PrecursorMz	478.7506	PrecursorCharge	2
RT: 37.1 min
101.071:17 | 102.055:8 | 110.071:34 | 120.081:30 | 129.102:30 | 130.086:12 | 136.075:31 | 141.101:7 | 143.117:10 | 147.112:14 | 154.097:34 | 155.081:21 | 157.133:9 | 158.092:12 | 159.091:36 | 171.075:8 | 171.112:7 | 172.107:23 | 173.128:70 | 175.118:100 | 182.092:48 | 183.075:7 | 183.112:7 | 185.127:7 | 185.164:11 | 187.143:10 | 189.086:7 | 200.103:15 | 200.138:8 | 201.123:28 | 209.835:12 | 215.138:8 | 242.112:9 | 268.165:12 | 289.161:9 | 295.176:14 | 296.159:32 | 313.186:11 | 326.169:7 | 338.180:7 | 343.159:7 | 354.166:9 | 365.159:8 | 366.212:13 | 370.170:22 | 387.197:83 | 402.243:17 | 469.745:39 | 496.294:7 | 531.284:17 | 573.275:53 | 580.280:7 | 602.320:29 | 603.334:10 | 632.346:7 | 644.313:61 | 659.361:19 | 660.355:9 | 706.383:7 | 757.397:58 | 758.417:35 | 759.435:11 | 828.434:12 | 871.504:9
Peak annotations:
101.071: a1
157.133: int AL-CO
158.092: y1-NH3
159.091: imm W
172.107: a2
175.118: y1
182.092: b2-H2O
183.075: b2-NH3
185.127: int AL
200.103: b2
295.176: b3-H2O
296.159: b3-NH3
313.186: b3
366.212: b4-H2O
370.170: y3-NH3
387.197: y3
469.745: precursor-H2O++
573.275: y4
644.313: y5
757.397: y6
828.434: y7
ID: QALAWPDR - 0.99
Modifications: none
Theoretical neutral mass: 955.4876 Da
Cleavages seen: 6 of 7
Protein match: Long-chain fatty acid transport protein 5 (Slc27a5, Q4LDG0)
Taxon: Mus musculus
Measured neutral mass: 955.487 Da
Order taken from the database: P6-D7

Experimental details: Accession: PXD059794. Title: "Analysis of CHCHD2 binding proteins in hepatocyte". This sample is of Mus musculus origin. Sample conditions: material: primary hepatocytes; genotype: overexpression of human CHCHD2 (adenovirus); extract: co-immunoprecipitation eluate. For digestion, trypsin was used. Tandem mass spectra were obtained on Q Exactive HF.